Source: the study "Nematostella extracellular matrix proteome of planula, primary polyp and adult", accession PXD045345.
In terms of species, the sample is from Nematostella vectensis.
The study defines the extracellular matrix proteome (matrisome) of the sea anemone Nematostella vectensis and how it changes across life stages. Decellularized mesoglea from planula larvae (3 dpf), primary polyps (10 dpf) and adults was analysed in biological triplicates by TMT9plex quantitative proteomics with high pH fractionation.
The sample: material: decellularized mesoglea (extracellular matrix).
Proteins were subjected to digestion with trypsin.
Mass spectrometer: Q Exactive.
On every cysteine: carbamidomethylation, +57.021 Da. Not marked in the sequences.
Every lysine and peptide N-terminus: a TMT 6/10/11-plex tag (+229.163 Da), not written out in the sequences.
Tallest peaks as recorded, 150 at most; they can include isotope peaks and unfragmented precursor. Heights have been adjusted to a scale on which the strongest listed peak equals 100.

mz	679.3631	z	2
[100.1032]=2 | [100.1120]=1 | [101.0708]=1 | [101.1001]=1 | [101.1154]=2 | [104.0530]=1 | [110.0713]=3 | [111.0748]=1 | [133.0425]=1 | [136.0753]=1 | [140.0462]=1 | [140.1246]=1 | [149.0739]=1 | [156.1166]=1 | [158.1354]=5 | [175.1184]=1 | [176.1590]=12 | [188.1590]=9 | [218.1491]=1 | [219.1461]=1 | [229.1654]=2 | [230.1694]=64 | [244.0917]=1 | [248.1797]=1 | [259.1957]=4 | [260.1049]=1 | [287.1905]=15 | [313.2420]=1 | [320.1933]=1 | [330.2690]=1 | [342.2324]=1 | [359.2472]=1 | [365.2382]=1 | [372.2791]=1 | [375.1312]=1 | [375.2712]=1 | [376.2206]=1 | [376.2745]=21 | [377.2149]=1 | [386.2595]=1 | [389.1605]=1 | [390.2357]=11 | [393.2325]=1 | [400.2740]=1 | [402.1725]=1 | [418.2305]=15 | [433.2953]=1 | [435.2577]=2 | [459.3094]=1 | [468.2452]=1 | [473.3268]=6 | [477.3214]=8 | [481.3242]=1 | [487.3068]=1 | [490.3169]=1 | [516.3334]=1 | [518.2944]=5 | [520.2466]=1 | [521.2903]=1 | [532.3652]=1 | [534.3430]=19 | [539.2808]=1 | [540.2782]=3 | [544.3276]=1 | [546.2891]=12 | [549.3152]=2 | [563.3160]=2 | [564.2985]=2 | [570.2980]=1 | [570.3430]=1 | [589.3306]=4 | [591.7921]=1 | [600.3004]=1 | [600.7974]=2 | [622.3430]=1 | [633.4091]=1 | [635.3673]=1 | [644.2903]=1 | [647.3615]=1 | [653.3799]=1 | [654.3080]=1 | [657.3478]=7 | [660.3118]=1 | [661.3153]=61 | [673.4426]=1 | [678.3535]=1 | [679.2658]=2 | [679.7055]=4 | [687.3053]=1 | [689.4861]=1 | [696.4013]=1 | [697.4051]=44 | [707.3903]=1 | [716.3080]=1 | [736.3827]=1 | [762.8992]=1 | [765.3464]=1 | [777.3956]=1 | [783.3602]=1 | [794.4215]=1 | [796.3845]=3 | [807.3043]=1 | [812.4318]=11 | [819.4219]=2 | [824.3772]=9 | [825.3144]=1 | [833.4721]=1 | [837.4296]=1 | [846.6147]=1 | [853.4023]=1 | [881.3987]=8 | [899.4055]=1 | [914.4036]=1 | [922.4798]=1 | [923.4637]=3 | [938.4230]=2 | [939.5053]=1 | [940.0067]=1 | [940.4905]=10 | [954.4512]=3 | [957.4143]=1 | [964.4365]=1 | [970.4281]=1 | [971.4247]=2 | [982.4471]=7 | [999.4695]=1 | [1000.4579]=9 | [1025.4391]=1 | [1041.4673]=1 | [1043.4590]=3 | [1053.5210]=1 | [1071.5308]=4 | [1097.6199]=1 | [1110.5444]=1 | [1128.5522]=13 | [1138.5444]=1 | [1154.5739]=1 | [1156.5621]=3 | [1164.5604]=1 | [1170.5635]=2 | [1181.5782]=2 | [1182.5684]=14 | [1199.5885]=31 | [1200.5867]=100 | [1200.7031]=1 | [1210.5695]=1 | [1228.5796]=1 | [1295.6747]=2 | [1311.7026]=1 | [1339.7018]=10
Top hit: GMQDYGTK (very strong, 99%)
PTMs: only the fixed ones
Chemical formula: C53[13C]8H98N12[15N]2O18S
Mass error: +0.2 ppm
Explained intensity: 53%
From protein: EF-hand domain-containing protein (NEMVEDRAFT_v1g128801, A7SRH0)
Protein's organism: Nematostella vectensis
Peaks accounted for:
101.0708: Q immonium
104.0530: M immonium
136.0753: Y immonium
230.1694: cleaved tag
244.0917: int. QD
259.1957: a1
260.1049: int. MQ
287.1905: b1
359.2472: y1-NH3
375.1312: int. MQD
376.2745: y1
390.2357: a2
418.2305: b2
459.3094: y2-H2O
477.3214: y2
516.3334: y3-H2O
518.2944: a3
534.3430: y3
546.2891: b3
644.2903: b4-NH3
661.3153: b4
697.4051: y4
794.4215: y5-H2O
796.3845: a5
812.4318: y5
824.3772: b5
853.4023: a6
881.3987: b6
922.4798: y6-H2O
923.4637: y6-NH3
940.4905: y6
954.4512: a7
964.4365: b7-H2O
982.4471: b7
1053.5210: y7-H2O
1071.5308: y7